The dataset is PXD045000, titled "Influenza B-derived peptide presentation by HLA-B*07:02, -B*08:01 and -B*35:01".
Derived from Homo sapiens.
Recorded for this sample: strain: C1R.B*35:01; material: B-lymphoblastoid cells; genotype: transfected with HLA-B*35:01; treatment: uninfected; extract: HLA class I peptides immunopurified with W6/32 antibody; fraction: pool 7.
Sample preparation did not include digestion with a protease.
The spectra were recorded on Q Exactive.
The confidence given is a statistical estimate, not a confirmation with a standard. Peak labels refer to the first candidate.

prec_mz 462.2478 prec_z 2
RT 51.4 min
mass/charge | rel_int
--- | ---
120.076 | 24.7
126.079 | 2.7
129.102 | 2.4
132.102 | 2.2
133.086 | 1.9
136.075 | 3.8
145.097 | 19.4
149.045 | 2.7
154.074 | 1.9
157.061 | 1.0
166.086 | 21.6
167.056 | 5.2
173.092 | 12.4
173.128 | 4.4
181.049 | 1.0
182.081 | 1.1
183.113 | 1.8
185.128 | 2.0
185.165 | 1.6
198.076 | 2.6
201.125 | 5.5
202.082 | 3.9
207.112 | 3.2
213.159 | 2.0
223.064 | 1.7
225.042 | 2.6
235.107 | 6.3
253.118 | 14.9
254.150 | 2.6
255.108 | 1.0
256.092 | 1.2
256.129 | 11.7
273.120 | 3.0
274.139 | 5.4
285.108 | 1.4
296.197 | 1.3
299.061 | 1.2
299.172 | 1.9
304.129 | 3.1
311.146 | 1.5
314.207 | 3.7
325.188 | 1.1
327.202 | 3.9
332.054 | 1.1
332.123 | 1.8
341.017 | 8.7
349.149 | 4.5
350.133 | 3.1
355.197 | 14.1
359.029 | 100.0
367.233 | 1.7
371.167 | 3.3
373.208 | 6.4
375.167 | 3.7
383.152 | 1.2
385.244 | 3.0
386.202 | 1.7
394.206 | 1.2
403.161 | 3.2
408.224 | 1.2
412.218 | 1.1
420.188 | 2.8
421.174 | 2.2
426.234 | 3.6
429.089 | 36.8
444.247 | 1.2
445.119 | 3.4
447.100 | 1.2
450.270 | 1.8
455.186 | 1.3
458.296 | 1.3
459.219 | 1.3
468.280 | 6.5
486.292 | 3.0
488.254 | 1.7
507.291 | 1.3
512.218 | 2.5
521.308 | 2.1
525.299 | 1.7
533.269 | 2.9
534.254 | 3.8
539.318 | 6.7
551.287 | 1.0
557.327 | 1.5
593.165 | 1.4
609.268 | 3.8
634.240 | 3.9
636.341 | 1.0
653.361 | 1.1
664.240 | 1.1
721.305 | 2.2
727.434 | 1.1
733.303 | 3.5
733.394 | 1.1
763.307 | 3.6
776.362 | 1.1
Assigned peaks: y1 166.09, y2 253.12, y5 551.29, b2 173.09, b3 274.14, b4 373.21, b5 486.29, b6 557.33, y2-H2O 235.11, y3-H2O 349.15, y3-NH3 350.13, y4-H2O 420.19, y4-NH3 421.17, y5-H2O 533.27, y5-NH3 534.25, y7-H2O 733.39, b3-H2O 256.13, b4-H2O 355.20, b5-H2O 468.28, b6-H2O 539.32, b7-H2O 653.36, a2 145.10, a5 458.30, int. ANS-H2O 255.11, int. ANS 273.12, int. TVI-H2O 296.20, int. IAN 299.17, int. TVI 314.21, int. ATVI 385.24, int. IANS 386.20
Candidate peptides:
* TATVIANSF 99%
PTMs: none | Calculated mass: 922.4760 Da | Precursor error: +5.5 ppm | Explained intensity: 35% | Bonds covered: 7 of 8 | Source protein: 26S proteasome non-ATPase regulatory subunit 1 (PSMD1, Q99460) | Residues: 367-375 | Precursor neutral mass: 922.481 Da